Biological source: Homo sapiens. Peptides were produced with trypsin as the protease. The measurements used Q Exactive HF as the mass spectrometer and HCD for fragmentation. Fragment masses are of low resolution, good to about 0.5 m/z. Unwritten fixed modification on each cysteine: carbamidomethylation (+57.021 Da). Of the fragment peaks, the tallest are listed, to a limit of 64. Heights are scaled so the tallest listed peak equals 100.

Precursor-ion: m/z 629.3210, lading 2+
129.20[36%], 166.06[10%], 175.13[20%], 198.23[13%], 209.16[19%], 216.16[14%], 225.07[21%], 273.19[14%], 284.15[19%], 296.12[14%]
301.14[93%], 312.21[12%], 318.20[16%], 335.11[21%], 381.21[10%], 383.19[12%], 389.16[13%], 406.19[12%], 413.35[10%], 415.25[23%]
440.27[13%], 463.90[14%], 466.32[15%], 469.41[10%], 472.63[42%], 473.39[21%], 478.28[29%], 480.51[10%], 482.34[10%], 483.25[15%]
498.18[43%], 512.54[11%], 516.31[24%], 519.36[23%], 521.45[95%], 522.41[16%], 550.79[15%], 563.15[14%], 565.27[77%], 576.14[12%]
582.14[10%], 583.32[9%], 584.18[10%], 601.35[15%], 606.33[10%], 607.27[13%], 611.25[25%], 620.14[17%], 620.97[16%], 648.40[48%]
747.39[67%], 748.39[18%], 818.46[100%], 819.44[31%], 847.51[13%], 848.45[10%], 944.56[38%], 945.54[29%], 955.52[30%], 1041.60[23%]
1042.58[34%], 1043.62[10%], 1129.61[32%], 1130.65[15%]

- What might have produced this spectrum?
  - KSSHAVELACR, probability 99%

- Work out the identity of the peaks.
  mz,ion
175.13,y1
198.23,b2-H2O
216.16,b2
318.20,y2-NH3
335.11,y2
389.16,y3-NH3
406.19,y3
440.27,b4
478.28,y8^2
519.36,y4
565.27,y10^2
648.40,y5
747.39,y6
748.39,y6 13C
818.46,y7
819.44,y7 13C
955.52,y8
1042.58,y9
1043.62,y9 13C
1129.61,y10
1130.65,y10 13C

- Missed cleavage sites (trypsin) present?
  Uncut after K1; total 1.

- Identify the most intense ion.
  The ion y7 gives the peak at m/z 818.46; it corresponds to the last 7 residues (AVELACR), charge 1+.

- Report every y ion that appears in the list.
  y1, y2, y3, y4, y5, y6, y7, y8, y9 and y10.

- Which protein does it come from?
  Ataxin-10 (ATXN10, Q9UBB4), residues 56 to 66.